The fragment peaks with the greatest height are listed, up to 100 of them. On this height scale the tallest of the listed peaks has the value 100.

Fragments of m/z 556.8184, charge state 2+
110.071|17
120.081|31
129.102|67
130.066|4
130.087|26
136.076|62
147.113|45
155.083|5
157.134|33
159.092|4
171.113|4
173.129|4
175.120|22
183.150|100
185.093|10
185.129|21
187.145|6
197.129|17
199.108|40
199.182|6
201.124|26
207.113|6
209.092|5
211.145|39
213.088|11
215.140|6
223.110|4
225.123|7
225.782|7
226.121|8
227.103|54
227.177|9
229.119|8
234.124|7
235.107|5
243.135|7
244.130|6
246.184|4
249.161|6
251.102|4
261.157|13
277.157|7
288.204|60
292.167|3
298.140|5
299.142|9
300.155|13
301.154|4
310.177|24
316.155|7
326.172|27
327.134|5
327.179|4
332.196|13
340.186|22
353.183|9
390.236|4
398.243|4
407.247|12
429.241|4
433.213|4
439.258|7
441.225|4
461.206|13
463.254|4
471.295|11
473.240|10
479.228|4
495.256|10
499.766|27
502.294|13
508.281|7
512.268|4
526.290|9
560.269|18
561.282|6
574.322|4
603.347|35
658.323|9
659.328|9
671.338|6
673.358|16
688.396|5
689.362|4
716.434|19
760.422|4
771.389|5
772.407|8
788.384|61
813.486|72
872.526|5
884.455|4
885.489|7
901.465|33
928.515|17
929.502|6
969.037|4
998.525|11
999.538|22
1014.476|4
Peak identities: [(157.134, "a2"), (175.120, "y1"), (185.129, "b2"), (288.204, "y2"), (300.155, "b3"), (326.172, "int DPL"), (398.243, "y7-H2O++"), (407.247, "y7++"), (502.294, "y4"), (526.290, "int PLTVD"), (603.347, "y5"), (716.434, "y6"), (813.486, "y7"), (928.515, "y8"), (999.538, "y9")]
Rank 1: LADPLTVDLR [almost certain]
Theoretical neutral mass: 1111.6237 Da
Error: -1.3 ppm
Measured neutral mass: 1111.622 Da
Another precursor seems to contribute: LPIDLSYYK/2 at m/z 556.31, with y1 147.113, b2 211.145, y2 310.177, b4 439.258, y3 473.240, y4 560.269, y5 673.358, y6 788.384, y7 901.465, y8 998.525

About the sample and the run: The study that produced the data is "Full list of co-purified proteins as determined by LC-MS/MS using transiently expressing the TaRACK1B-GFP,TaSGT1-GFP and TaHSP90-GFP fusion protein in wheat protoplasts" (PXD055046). Species sampled: Triticum aestivum. The sample: material: protoplasts; genotype: transient expression of TaSGT1-GFP; treatment: bait TaSGT1-GFP; time: 16 h after transfection; extract: immunoprecipitation eluate. Digestion of the proteins employed trypsin. Peptide fragmentation: HCD.